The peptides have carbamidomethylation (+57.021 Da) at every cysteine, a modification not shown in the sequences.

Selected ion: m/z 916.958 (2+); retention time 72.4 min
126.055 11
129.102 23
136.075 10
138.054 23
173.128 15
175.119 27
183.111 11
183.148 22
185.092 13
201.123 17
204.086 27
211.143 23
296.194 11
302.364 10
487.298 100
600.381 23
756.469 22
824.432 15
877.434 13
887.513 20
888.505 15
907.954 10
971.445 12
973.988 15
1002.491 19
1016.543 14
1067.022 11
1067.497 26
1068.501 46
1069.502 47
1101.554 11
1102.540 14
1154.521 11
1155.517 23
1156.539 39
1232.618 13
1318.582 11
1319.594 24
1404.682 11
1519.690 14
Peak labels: y1 +R at 175.12, y4 +PSK at 487.30, y5 +I at 600.38, y7 +GV at 756.47, y8 +M at 887.51, y9 +E at 1016.54, y11 +SE at 1232.62, y13 +GD at 1404.68, y14 +D at 1519.69, b2 +VT at 201.12, b2-H2O at 183.11, b3-H2O at 296.19, a2 at 173.13, precursor-H2O 2+ at 907.95, y8 13C at 888.51
Ranked matches:
1. VTLDGDSEEMGVIPSKR [99%]
Chemical formula: C76H129N21O29S
Theoretical neutral mass: 1831.8986 Da
Share of listed intensity explained: 39%
Bonds covered: 10 of 16
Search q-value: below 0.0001
Organism: Mus musculus

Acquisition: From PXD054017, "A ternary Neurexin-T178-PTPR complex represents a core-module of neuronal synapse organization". Species listed for the study: Mus musculus and Rattus norvegicus. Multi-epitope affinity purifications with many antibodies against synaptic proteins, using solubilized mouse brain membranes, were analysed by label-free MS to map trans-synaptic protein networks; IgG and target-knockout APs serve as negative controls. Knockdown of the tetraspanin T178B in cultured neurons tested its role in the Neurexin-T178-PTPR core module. Conditions of this sample: material: brain membrane fraction; treatment: none (input membranes); method: Q Exactive HF-X, HCD top25. Proteolysis: trypsin. Fragmented by HCD.